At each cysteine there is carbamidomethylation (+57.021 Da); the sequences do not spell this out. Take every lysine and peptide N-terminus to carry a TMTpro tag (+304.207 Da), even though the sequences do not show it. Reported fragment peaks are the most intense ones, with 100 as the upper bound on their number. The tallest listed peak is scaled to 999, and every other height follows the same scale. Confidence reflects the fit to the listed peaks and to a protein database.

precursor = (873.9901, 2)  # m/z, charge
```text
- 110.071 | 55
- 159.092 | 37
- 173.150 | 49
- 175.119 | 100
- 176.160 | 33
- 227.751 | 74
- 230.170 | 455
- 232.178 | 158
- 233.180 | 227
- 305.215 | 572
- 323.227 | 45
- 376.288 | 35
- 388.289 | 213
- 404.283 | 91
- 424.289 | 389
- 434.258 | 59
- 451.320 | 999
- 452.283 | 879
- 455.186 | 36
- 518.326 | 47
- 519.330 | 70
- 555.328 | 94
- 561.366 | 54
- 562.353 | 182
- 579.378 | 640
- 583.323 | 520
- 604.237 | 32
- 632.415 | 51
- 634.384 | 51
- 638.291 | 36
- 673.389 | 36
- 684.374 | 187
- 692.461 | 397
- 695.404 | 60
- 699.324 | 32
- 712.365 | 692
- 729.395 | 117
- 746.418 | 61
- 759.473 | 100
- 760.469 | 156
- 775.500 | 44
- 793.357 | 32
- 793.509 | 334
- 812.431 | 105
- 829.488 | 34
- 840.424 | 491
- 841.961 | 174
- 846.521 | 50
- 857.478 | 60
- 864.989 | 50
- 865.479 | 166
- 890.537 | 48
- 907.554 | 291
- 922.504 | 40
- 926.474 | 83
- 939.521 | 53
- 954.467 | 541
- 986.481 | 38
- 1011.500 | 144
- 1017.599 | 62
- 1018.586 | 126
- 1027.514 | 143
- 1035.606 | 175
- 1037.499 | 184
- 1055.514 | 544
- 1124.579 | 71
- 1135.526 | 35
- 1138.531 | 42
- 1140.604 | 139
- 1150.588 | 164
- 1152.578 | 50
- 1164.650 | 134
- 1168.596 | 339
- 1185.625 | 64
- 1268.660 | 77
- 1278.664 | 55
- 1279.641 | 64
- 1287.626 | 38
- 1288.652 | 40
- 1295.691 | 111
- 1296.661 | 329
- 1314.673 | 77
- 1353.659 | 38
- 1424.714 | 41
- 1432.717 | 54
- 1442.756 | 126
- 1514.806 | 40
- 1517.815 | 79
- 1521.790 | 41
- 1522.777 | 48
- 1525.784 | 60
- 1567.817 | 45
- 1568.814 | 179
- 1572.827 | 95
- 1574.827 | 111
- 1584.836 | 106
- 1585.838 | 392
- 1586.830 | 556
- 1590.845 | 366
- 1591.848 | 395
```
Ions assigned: 451.32 = y1, 579.38 = y2, 692.46 = y3, 793.51 = y4, 907.55 = y5, 1035.61 = y6, 1164.65 = y7, 1295.69 = y8, 452.28 = b1, 583.32 = b2, 712.37 = b3, 840.42 = b4, 954.47 = b5, 1055.51 = b6, 1168.60 = b7, 1296.66 = b8, 561.37 = y2-H2O, 562.35 = y2-NH3, 775.50 = y4-H2O, 1017.60 = y6-H2O, 1018.59 = y6-NH3, 1037.50 = b6-H2O, 1150.59 = b7-H2O, 1279.64 = b8-NH3, 424.29 = a1, 555.33 = a2, 684.37 = a3, 812.43 = a4, 926.47 = a5, 1027.51 = a6, 1140.60 = a7, 1268.66 = a8, 864.99 = precursor-H2O++, 865.48 = precursor-NH3++, 305.22 = tag ion
Putative IDs: {"FMEQNTLQK": "very high, 99%"}
Calculated monoisotopic mass: 1745.9631 Da
Error: +1.4 ppm
Bond coverage: 8 of 8
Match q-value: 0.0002
Protein's organism: Homo sapiens
Neutral mass: 1745.966 Da

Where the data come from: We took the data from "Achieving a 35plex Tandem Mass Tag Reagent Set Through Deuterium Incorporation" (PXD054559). This one is from Homo sapiens. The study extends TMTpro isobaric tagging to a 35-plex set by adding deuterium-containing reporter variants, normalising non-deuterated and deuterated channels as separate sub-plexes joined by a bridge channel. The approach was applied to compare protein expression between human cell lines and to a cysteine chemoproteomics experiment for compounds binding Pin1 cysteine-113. Conditions of this sample: material: cells. The sample was digested using trypsin. Dissociation method: HCD.